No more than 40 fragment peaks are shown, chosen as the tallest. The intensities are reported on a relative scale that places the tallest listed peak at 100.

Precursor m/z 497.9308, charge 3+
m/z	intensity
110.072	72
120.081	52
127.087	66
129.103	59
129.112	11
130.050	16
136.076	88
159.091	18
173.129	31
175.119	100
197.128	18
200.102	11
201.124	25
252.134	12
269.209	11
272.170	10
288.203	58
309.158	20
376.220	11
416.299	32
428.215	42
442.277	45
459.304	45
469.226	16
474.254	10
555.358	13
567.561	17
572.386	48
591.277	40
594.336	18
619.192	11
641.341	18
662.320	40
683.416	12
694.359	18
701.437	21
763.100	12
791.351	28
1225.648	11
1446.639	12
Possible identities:
1) TPTQYAEEIK[+43.0058]IR (90%)
Calculated mass: 1490.7729 Da
Precursor mass error: -1.6 ppm
Bonds covered: 8 of 11
Protein match: Cell division protein FtsA (ftsA, P47203)
Location: 249-260
Precursor neutral mass: 1490.771 Da
Residues the ladder does not order: T1-Q4
Fragment assignments:
110.072	72	n/a
120.081	52	n/a
127.087	66	n/a
129.103	59	n/a
129.112	11	imm(R)
130.050	16	n/a
136.076	88	imm(Y)
159.091	18	n/a
173.129	31	n/a
175.119	100	y1
197.128	18	n/a
200.102	11	n/a
201.124	25	n/a
252.134	12	n/a
269.209	11	n/a
272.170	10	n/a
288.203	58	y2
309.158	20	n/a
376.220	11	n/a
416.299	32	n/a
428.215	42	b4
442.277	45	y3-NH3
459.304	45	y3
469.226	16	n/a
474.254	10	n/a
555.358	13	y4-NH3
567.561	17	n/a
572.386	48	y4
591.277	40	b5
594.336	18	n/a
619.192	11	n/a
641.341	18	n/a
662.320	40	b6
683.416	12	y5-H2O
694.359	18	n/a
701.437	21	y5
763.100	12	n/a
791.351	28	b7
1225.648	11	n/a
1446.639	12	n/a

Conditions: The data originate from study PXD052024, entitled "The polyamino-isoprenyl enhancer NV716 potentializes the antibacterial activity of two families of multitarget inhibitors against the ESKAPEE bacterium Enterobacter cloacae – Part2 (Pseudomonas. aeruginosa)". Derived from Pseudomonas aeruginosa BWHPSA046. Sample conditions: strain: PAO1; material: total cell lysate; extract: streptavidin enrichment of desthiobiotin-clicked proteins. The proteins had been digested by trypsin. The measurements were made on Q Exactive Plus. Multiply charged fragments may be listed at their singly charged m/z, since the data were charge-deconvoluted.